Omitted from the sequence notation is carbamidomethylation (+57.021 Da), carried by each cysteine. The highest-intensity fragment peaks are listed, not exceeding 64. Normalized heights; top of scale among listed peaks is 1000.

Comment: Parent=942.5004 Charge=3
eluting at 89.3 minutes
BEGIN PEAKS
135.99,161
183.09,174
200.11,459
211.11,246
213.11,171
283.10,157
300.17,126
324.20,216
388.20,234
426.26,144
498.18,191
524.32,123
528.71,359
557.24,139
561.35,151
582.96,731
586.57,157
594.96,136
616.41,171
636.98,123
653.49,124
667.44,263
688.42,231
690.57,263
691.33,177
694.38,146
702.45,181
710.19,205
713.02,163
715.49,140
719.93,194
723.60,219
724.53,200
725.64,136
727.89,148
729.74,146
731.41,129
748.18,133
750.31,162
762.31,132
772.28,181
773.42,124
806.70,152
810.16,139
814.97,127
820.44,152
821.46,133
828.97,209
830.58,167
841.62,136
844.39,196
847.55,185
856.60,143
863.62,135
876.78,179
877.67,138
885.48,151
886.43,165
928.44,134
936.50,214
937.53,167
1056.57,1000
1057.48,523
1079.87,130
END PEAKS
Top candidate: (+43.01)-RPELKPTPSDPNAPLLPDLDIDVNR
Conf.: 0.80
Other contenders: none
Precursor neutral mass: 2824.479 Da
Annotated peaks:
BEGIN PEAKS
135.99,161 = unknown
183.09,174 = unknown
200.11,459 = b(1)
211.11,246 = unknown
213.11,171 = unknown
283.10,157 = unknown
300.17,126 = unknown
324.20,216 = unknown
388.20,234 = y(3)
426.26,144 = b(3)
498.18,191 = unknown
524.32,123 = unknown
528.71,359 = y(9)++
557.24,139 = unknown
561.35,151 = unknown
582.96,731 = b(10)++
586.57,157 = unknown
594.96,136 = unknown
616.41,171 = y(5)
636.98,123 = unknown
653.49,124 = unknown
667.44,263 = b(5)
688.42,231 = b(12)++
690.57,263 = y(12)++
691.33,177 = unknown
694.38,146 = unknown
702.45,181 = unknown
710.19,205 = unknown
713.02,163 = unknown
715.49,140 = unknown
719.93,194 = unknown
723.60,219 = unknown
724.53,200 = unknown
725.64,136 = unknown
727.89,148 = unknown
729.74,146 = unknown
731.41,129 = y(6)
748.18,133 = unknown
750.31,162 = unknown
762.31,132 = unknown
772.28,181 = unknown
773.42,124 = unknown
806.70,152 = unknown
810.16,139 = unknown
814.97,127 = unknown
820.44,152 = unknown
821.46,133 = unknown
828.97,209 = b(15)++
830.58,167 = unknown
841.62,136 = unknown
844.39,196 = y(7)
847.55,185 = unknown
856.60,143 = unknown
863.62,135 = unknown
876.78,179 = unknown
877.67,138 = unknown
885.48,151 = b(16)++
886.43,165 = unknown
928.44,134 = unknown
936.50,214 = p-H2O+++
937.53,167 = unknown
1056.57,1000 = y(9)
1057.48,523 = y(9) iso1
1079.87,130 = unknown
END PEAKS

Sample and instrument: Species listed for the study: Rhizobium sp. Leaf68 and Sphingomonas sp. Leaf257. Digestion enzyme: trypsin. Recorded with HCD fragmentation (instrument: Orbitrap Fusion). Fragments were measured at unit resolution, so match them within 0.5 m/z.